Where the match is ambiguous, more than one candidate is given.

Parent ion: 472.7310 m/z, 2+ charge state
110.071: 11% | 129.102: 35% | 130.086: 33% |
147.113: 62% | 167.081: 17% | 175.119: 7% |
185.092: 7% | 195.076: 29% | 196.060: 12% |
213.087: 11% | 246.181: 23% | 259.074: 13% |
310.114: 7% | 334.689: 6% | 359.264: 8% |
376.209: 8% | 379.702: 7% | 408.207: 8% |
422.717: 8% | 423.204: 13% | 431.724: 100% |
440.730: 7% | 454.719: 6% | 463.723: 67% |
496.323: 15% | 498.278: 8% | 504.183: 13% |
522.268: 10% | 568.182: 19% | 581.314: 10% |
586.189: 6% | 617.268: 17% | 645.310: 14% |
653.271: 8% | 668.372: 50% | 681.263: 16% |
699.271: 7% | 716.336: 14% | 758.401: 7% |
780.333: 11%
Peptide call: EM(ox)GDHLVK
Estimated confidence: 0.99
Not ruled out: none
Formula: C39H65N11O14S
Theoretical neutral mass: 943.4433 Da
Precursor error: +4.4 ppm
Share of listed intensity explained: 58%
Protein: 4-hydroxyphenylpyruvate dioxygenase (Hpd, P32755)
Protein's organism: Rattus norvegicus
Measured neutral mass: 943.447 Da
Matched peaks:
- 110.071: immonium H
- 129.102: y1-H2O
- 130.086: y1-NH3
- 147.113: y1
- 213.087: b2-CH4SO
- 246.181: y2
- 259.074: b2-H2O
- 310.114: int GDH
- 334.689: y6^2
- 359.264: y3
- 376.209: y7-CH4SO^2
- 408.207: y7^2
- 440.730: parent-CH4SO^2
- 463.723: parent-H2O^2
- 496.323: y4
- 568.182: b5-H2O
- 586.189: b5
- 668.372: y6
- 681.263: b6-H2O
- 699.271: b6
- 780.333: b7-H2O

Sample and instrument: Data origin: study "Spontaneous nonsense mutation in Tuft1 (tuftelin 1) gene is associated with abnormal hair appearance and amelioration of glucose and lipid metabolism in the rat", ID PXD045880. The origin of the sample is Rattus norvegicus. Sample conditions: strain: BXH6 recombinant inbred; material: liver; genotype: Tuft1 nonsense mutant. Digested with trypsin. Instrument = Orbitrap Exploris 480; fragmentation = HCD.